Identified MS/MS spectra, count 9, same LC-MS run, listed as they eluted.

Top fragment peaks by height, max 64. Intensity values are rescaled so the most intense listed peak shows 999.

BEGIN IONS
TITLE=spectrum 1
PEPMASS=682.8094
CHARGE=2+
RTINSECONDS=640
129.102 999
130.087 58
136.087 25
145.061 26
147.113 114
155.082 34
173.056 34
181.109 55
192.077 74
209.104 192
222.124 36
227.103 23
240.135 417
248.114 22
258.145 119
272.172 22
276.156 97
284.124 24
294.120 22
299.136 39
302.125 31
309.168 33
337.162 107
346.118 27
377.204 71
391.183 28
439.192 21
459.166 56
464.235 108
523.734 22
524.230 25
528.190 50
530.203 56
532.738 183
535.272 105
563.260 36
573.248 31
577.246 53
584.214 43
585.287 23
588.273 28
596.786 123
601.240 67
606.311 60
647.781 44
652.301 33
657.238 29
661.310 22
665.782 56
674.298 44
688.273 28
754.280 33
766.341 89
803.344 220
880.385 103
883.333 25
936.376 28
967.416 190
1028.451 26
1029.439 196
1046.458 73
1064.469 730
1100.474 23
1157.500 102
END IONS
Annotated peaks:
- 147.113: y1 +K
- 276.156: y2 +E
- 377.204: y3 +T
- 464.235: y4 +S
- 535.272: y5 +A
- 606.311: y6 +A
- 766.341: y7 +C[+57.0215]
- 880.385: y8 +N
- 967.416: y9 +S
- 1064.469: y10 +P
- 532.738: y10++
- 596.786: y11++ +K
- 173.056: b1 +[+43.0058]-E
- 129.102: y1-H2O
- 130.087: y1-NH3
- 258.145: y2-H2O
- 1046.458: y10-H2O
- 523.734: y10-H2O++
- 524.230: y10-NH3++
- 588.273: y11-NH3++
- 284.124: b2-NH3
- 601.240: b11-NH3++
- 145.061: a1
- 674.298: precursor-NH3++
- 299.136: internal PSN
- 346.118: internal NC[+57.0215]A
- 459.166: internal PSNC[+57.0215]
- 530.203: internal PSNC[+57.0215]A
Candidate: [+43.0058]-EKPSNC[+57.0215]AASTEK [confident, 99%]
Monoisotopic mass: 1363.6038 Da
Share of listed intensity explained: 62%
Cleavages seen: 11 of 11
Order taken from the database: none

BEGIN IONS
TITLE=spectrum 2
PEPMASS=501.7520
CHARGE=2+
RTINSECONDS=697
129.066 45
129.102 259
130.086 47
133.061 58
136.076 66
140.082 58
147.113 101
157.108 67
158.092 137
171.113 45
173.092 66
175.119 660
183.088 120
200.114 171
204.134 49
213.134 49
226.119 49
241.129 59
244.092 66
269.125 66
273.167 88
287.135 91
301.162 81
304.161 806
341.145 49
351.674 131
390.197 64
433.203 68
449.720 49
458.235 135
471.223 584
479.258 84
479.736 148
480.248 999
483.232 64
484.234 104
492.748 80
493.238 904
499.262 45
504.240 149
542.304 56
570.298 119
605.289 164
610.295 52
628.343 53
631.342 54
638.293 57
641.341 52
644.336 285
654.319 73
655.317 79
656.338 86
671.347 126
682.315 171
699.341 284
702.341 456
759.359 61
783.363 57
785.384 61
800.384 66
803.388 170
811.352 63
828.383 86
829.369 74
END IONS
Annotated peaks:
- 175.119: y1 +R
- 304.161: y2 +E
- 433.203: y3 +E
- 504.240: y4 +A
- 605.289: y5 +T
- 702.341: y6 +P
- 351.674: y6++
- 803.388: y7 +T
- 200.114: b1 +[+43.0058]-R
- 301.162: b2 +T
- 499.262: b4 +PT
- 570.298: b5 +A
- 699.341: b6 +E
- 828.383: b7 +E
- 157.108: y1-H2O
- 158.092: y1-NH3
- 287.135: y2-NH3
- 785.384: y7-H2O
- 241.129: b4-H2O++
- 682.315: b6-NH3
- 811.352: b7-NH3
- 273.167: a2
- 542.304: a5
- 671.347: a6
- 800.384: a7
- 492.748: precursor-H2O++
- 493.238: precursor-NH3++
- 173.092: internal TA
Candidate: [+43.0058]-RTPTAEER [confident, 99%]
Monoisotopic mass: 1001.4890 Da
Share of listed intensity explained: 56%
Cleavages seen: 7 of 7
Order taken from the database: none

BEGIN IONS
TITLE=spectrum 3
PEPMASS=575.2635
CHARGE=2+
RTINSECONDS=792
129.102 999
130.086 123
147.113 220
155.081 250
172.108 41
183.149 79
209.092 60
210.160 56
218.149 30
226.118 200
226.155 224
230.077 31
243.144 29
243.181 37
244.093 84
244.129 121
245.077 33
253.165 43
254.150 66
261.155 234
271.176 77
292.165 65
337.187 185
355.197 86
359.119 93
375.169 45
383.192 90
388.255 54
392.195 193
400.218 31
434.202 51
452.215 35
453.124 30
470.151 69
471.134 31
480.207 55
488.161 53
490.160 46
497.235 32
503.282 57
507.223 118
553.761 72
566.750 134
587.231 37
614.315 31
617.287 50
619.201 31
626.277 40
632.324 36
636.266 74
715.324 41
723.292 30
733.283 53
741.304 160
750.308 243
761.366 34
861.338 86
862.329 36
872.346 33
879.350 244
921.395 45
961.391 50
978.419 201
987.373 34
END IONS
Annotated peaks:
- 147.113: y1 +K
- 261.155: y2 +N
- 392.195: y3 +M
- 507.223: y4 +D
- 636.266: y5 +E
- 750.308: y6 +N
- 879.350: y7 +E
- 978.419: y8 +V
- 172.108: b1 +[+43.0058]-K
- 271.176: b2 +V
- 400.218: b3 +E
- 129.102: y1-H2O
- 130.086: y1-NH3
- 243.144: y2-H2O
- 244.129: y2-NH3
- 375.169: y3-NH3
- 733.283: y6-NH3
- 861.338: y7-H2O
- 862.329: y7-NH3
- 961.391: y8-NH3
- 253.165: b2-H2O
- 254.150: b2-NH3
- 383.192: b3-NH3
- 497.235: b4-NH3
- 626.277: b5-NH3
- 741.304: b6-NH3
- 872.346: b7-NH3
- 243.181: a2
- 566.750: precursor-NH3++
- 244.093: internal EN
- 245.077: internal ED
- 359.119: internal NED
- 488.161: internal ENED
- 490.160: internal NEDM
Candidate: [+43.0058]-KVENEDMNK [confident, 99%]
Monoisotopic mass: 1148.5132 Da
Share of listed intensity explained: 67%
Cleavages seen: 8 of 8
Order taken from the database: none

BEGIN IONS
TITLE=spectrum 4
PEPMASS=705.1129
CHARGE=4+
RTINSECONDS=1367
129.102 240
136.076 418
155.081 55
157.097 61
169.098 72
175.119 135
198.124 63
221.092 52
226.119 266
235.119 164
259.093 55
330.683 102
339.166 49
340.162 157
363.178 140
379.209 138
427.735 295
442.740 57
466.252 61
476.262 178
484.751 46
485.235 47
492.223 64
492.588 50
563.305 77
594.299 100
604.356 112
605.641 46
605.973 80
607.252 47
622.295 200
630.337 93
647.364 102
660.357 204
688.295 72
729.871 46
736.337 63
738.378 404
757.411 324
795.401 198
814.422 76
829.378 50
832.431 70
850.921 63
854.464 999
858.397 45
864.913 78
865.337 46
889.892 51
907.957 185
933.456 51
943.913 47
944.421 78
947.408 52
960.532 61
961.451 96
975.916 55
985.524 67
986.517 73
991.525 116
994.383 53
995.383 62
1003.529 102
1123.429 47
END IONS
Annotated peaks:
- 175.119: y1 +R
- 466.252: y4 +PGH
- 563.305: y5 +P
- 660.357: y6 +P
- 330.683: y6++
- 757.411: y7 +P
- 379.209: y7++
- 854.464: y8 +P
- 427.735: y8++
- 991.525: y9 +H
- 738.378: y14++
- 492.588: y14+++
- 795.401: y15++ +N
- 907.957: y17++ +PQ
- 605.641: y17+++
- 136.076: b3+++ +[+43.0058]-KPH
- 647.364: b5 +QI
- 1003.529: b9
- 729.871: y14-NH3++
- 850.921: y16-NH3++
- 630.337: b5-NH3
- 442.740: b8-H2O++
- 985.524: b9-H2O
- 155.081: internal PG
- 169.098: internal PA
- 198.124: internal PQ-CO
- 226.119: internal PQ
- 235.119: internal PH
- 340.162: internal PQN
- 363.178: internal PHQ
- 476.262: internal PHQI
- 485.235: internal PATSQ
- 622.295: internal PATSQH
- 605.973: y17+++ 13C
Candidate: [+43.0058]-KPHQIPASTPQNPATSQHPPPPPGHR [fairly confident, 90%]
Monoisotopic mass: 2816.4219 Da
Share of listed intensity explained: 74%
Cleavages seen: 12 of 25
Order taken from the database: K1-H3, Q4-I5, P6-T9, P10-Q11, P13-Q17, P23-H25

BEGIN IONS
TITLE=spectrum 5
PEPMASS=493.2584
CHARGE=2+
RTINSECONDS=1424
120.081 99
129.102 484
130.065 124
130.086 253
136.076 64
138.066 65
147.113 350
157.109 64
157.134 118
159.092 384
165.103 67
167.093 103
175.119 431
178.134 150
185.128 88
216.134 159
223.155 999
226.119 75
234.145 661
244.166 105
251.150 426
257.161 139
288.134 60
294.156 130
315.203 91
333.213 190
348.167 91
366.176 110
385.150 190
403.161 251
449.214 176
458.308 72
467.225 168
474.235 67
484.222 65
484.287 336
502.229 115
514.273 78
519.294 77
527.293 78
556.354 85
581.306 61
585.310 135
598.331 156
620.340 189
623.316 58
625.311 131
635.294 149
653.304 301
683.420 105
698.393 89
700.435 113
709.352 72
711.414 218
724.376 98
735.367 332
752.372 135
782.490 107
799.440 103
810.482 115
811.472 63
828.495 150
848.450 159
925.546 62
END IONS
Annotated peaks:
- 147.113: y1 +K
- 234.145: y2 +S
- 333.213: y3 +V
- 519.294: y4 +W
- 620.340: y5 +T
- 735.367: y6 +N[+0.9840]
- 848.450: y7 +I
- 251.150: b2 +HI
- 366.176: b3 +N[+0.9840]
- 467.225: b4 +T
- 653.304: b5 +W
- 752.372: b6 +V
- 129.102: y1-H2O
- 130.086: y1-NH3
- 216.134: y2-H2O
- 315.203: y3-H2O
- 348.167: b3-H2O
- 449.214: b4-H2O
- 635.294: b5-H2O
- 223.155: a2
- 625.311: a5
- 724.376: a6
- 288.134: internal TW
- 385.150: internal N[+0.9840]TW-H2O
- 403.161: internal N[+0.9840]TW
- 474.235: internal TWVS
- 502.229: internal N[+0.9840]TWV
- 159.092: imm W
Candidate: HIN[+0.9840]TWVSK [confident, 99%]
Monoisotopic mass: 984.5029 Da
Share of listed intensity explained: 62%
Cleavages seen: 7 of 7
Order taken from the database: none

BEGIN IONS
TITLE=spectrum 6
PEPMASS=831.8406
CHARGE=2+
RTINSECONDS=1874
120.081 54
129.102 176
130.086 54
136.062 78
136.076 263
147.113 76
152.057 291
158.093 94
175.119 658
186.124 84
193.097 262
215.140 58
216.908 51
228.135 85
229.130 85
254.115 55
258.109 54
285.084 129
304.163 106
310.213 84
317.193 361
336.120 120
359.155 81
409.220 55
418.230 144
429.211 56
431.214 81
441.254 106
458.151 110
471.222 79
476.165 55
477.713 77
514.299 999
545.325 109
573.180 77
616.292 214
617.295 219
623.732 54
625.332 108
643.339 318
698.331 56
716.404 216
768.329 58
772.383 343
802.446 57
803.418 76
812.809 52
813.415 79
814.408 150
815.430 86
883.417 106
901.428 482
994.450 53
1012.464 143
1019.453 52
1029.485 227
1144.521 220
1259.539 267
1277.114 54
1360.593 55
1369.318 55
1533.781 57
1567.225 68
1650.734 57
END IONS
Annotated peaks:
- 175.119: y1 +R
- 304.163: y2 +E
- 514.299: y4 +PL
- 643.339: y5 +E
- 772.383: y6 +E
- 901.428: y7 +E
- 1029.485: y8 +Q
- 1144.521: y9 +D
- 1259.539: y10 +D
- 1360.593: y11 +T
- 158.093: y1-NH3
- 625.332: y5-H2O
- 883.417: y7-H2O
- 1012.464: y8-NH3
- 285.084: b3-H2O
- 258.109: internal QE
Candidate: [+43.0058]-DSGTDDQEEEPLER [confident, 99%]
Monoisotopic mass: 1661.6653 Da
Share of listed intensity explained: 46%
Cleavages seen: 10 of 13
Order taken from the database: D1-G3, P11-L12

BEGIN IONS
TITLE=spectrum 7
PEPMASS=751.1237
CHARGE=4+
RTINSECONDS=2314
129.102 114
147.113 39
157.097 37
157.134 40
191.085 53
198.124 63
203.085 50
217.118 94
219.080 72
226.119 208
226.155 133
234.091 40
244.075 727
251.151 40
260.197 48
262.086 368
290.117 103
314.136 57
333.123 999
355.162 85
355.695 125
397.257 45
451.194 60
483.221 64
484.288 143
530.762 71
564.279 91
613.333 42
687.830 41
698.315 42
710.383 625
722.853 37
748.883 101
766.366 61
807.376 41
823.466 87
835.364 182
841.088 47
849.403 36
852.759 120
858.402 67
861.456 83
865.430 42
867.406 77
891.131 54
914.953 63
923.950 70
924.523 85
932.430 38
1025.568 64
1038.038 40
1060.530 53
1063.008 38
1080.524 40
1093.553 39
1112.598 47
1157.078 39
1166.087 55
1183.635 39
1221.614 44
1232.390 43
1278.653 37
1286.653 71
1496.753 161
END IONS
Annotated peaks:
- 147.113: y1 +K
- 260.197: y2 +L
- 397.257: y3 +H
- 484.288: y4 +S
- 613.333: y5 +E
- 710.383: y6 +P
- 355.695: y6++
- 823.466: y7 +L
- 924.523: y8 +T
- 1025.568: y9 +T
- 1112.598: y10 +S
- 1183.635: y11 +A
- 1496.753: y14 +PSE
- 748.883: y14++
- 861.456: y16++ +PK
- 1166.087: y21++
- 1278.653: y23++ +PQ
- 852.759: y23+++
- 262.086: b2 +[+43.0058]-SM
- 333.123: b3 +A
- 129.102: y1-H2O
- 1157.078: y21-H2O++
- 1221.614: y22-NH3++
- 244.075: b2-H2O
- 234.091: a2
- 198.124: internal PQ-CO
- 203.085: internal MA
- 226.119: internal PQ
- 226.155: internal PK
- 251.151: internal HL
- 314.136: internal PSE
- 355.162: internal PQE
- 451.194: internal PESH
- 483.221: internal PQEQ
- 564.279: internal PESHL
- 698.315: internal PQEQSQ
Candidate: [+43.0058]-SMALPQEQSQHPKPSEASTTLPESHLK [confident, 99%]
Monoisotopic mass: 3000.4611 Da
Share of listed intensity explained: 76%
Cleavages seen: 17 of 26
Order taken from the database: S1-M2, P5-Q6, E7-H11, P12-K13, P14-E16

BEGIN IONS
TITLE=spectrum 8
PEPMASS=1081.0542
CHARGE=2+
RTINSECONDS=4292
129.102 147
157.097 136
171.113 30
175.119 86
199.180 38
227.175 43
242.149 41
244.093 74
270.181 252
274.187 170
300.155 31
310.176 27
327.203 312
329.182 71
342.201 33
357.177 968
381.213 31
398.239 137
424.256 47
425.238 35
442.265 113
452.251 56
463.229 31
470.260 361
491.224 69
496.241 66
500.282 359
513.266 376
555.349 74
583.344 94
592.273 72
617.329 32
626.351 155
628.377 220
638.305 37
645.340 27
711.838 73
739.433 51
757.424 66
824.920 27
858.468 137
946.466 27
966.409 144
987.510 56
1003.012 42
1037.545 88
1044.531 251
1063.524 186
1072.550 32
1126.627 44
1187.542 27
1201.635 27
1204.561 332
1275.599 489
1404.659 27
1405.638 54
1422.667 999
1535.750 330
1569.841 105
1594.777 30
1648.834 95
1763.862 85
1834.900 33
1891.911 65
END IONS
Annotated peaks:
- 175.119: y1 +R
- 274.187: y2 +V
- 500.282: y4 +PE
- 628.377: y5 +K
- 757.424: y6 +E
- 858.468: y7 +T
- 987.510: y8 +E
- 1044.531: y9 +G
- 1204.561: y10 +C[+57.0215]
- 1275.599: y11 +A
- 638.305: y11++
- 1422.667: y12 +F
- 711.838: y12++
- 1535.750: y13 +I
- 1648.834: y14 +L
- 824.920: y14++
- 1763.862: y15 +D
- 1834.900: y16 +A
- 1891.911: y17 +G
- 946.466: y17++
- 1003.012: y18++ +L
- 157.097: b1 +[+43.0058]-I
- 270.181: b2 +L
- 327.203: b3 +G
- 398.239: b4 +A
- 513.266: b5 +D
- 626.351: b6 +L
- 739.433: b7 +I
- 1187.542: y10-NH3
- 1405.638: y12-NH3
- 129.102: a1
- 171.113: internal LG
- 199.180: internal LI-CO
- 227.175: internal LI
- 242.149: internal LGA
- 244.093: internal GAD
- 300.155: internal ADL
- 342.201: internal DLI
- 357.177: internal LGAD
Candidate: [+43.0058]-ILGADLIFAC[+57.0215]GETEKPEVR [confident, 99%]
Monoisotopic mass: 2160.0885 Da
Share of listed intensity explained: 78%
Cleavages seen: 17 of 18
Order taken from the database: P16-E17

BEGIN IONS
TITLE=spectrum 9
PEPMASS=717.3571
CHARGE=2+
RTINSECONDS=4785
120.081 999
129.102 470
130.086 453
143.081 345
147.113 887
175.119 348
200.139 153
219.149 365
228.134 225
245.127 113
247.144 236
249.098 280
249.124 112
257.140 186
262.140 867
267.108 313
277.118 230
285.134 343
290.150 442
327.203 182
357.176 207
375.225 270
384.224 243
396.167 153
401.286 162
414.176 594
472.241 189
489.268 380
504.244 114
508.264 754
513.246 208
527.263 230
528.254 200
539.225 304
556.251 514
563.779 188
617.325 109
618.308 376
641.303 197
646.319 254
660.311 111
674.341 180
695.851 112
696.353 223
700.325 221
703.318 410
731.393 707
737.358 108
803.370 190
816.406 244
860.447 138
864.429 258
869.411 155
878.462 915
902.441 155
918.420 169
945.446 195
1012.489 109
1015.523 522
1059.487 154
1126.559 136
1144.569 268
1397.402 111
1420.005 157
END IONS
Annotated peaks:
- 147.113: y1 +K
- 262.140: y2 +D
- 375.225: y3 +L
- 489.268: y4 +N
- 618.308: y5 +E
- 731.393: y6 +L
- 878.462: y7 +F
- 1015.523: y8 +H
- 508.264: y8++
- 1144.569: y9 +E
- 646.319: y10++ +F
- 143.081: b1 +[+43.0058]-V
- 290.150: b2 +F
- 556.251: b4 +EH
- 703.318: b5 +F
- 816.406: b6 +L
- 945.446: b7 +E
- 1059.487: b8 +N
- 129.102: y1-H2O
- 130.086: y1-NH3
- 472.241: y4-NH3
- 860.447: y7-H2O
- 1126.559: y9-H2O
- 563.779: y9-H2O++
- 528.254: a4
- 200.139: internal NL-CO
- 228.134: internal NL
- 249.098: internal EH-H2O
- 249.124: internal FE-CO
- 257.140: internal HF-CO
- 267.108: internal EH
- 277.118: internal FE
- 285.134: internal HF
- 357.176: internal LEN
- 396.167: internal FEH-H2O
- 414.176: internal FEH
- 504.244: internal FLEN
- 527.263: internal EHFL
- 120.081: imm F
Candidate: [+43.0058]-VFEHFLENLDK [confident, 99%]
Monoisotopic mass: 1432.6987 Da
Share of listed intensity explained: 75%
Cleavages seen: 10 of 10
Order taken from the database: none

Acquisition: Biological source: Homo sapiens. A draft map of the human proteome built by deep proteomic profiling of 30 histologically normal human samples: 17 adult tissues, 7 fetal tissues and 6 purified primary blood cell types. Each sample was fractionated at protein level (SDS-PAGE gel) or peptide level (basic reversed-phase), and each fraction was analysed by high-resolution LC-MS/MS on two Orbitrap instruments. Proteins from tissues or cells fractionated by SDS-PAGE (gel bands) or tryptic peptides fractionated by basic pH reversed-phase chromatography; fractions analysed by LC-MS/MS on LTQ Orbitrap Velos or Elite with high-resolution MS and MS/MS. Experimental condition: clinical group: histologically normal; time: adult; material: CD4+ T cells; extract: basic reversed-phase peptide fractionation; method: basic reversed-phase fractionation, LTQ Orbitrap Elite; fraction: 14. The proteins were cleaved with trypsin. Fragmentation: HCD.